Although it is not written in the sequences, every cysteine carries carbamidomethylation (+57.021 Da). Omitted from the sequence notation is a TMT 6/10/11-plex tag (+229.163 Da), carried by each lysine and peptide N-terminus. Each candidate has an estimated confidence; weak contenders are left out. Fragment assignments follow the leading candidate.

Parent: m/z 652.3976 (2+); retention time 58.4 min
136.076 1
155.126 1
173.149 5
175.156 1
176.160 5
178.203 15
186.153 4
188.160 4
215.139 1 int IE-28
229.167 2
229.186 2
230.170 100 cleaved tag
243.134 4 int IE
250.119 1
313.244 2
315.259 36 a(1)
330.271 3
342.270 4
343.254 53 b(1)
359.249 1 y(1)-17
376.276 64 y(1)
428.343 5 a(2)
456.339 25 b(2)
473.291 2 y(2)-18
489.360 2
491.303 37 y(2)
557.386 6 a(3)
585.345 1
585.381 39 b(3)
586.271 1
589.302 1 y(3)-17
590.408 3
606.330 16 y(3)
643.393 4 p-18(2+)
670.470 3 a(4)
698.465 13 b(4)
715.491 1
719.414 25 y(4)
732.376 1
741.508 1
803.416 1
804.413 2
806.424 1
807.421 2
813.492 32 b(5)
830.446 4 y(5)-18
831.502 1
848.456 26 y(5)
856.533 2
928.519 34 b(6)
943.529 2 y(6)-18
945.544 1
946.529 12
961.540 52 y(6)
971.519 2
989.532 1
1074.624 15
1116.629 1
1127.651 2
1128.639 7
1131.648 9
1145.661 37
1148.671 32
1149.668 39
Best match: IIELDDK [very high, 99%]
Modifications: only the fixed ones
Elemental formula: C53[13C]8H104N10[15N]2O18
Monoisotopic mass: 1302.7801 Da
Intensity explained: 72%
Cleavages seen: 6 of 6
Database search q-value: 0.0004
Protein's organism: Mus musculus

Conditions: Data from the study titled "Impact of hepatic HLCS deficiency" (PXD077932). Species: Mus musculus. Sample details: run type: fraction series; material: liver; genotype: Hlcs floxed; time: 24 h fasted; tmt mix: eGFP-injected control and iCre-injected Hlcs liver knockout; fraction: 3. Enzyme: trypsin. The instrument in this experiment was Orbitrap Fusion Lumos; ions were fragmented by HCD.